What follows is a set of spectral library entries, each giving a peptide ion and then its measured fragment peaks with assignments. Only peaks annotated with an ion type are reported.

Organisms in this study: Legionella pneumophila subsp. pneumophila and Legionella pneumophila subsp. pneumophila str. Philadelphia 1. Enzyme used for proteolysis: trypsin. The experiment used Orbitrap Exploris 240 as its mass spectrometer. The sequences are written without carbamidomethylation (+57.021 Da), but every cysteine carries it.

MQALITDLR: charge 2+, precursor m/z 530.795
157.13  4% <internal AL-CO>
158.09  3% <y1-NH3>
175.12  26% <y1>
185.13  4% <internal AL>
197.13  3% <internal IT-H2O>
200.10  3% <internal QA>
215.14  4% <internal IT>
243.08  15% <b2-NH3>
260.11  44% <b2>
271.18  4% <y2-NH3>
288.20  30% <y2>
314.12  4% <b3-NH3>
331.14  24% <b3>
456.27  13% <y8-H2O 2+>
504.28  6% <y4>
617.36  35% <y5>
730.45  29% <y6>
801.48  100% <y7>
912.51  12% <y8-NH3>
929.54  11% <y8>
Chance of being right: 99%

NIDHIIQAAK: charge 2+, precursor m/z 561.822
129.10  36% <y1-H2O>
130.09  31% <y1-NH3>
147.11  57% <y1>
199.18  57% <internal II-CO>
200.14  100% <a2>
218.15  24% <y2>
227.18  33% <internal II>
228.14  21% <b2>
253.09  21% <internal DH>
366.18  27% <internal IDH>
390.74  36% <y7 2+>
417.24  18% <y4>
480.22  23% <b4>
530.33  48% <y5>
593.31  45% <b5>
643.41  29% <y6>
780.47  30% <y7>
895.50  61% <y8>
905.49  24% <b8>
Chance of being right: 90%

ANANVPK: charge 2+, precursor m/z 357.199
129.10  13% <y1-H2O>
130.09  8% <y1-NH3>
147.11  18% <y1>
158.09  12% <a2>
169.06  18% <b2-NH3>
186.09  41% <b2>
226.15  13% <y2-H2O>
229.13  74% <a3>
244.17  100% <y2>
343.23  12% <y3>
354.14  7% <b4-NH3>
528.31  23% <y5>
625.33  15% <y6-NH3>
642.36  13% <y6>
Chance of being right: 99%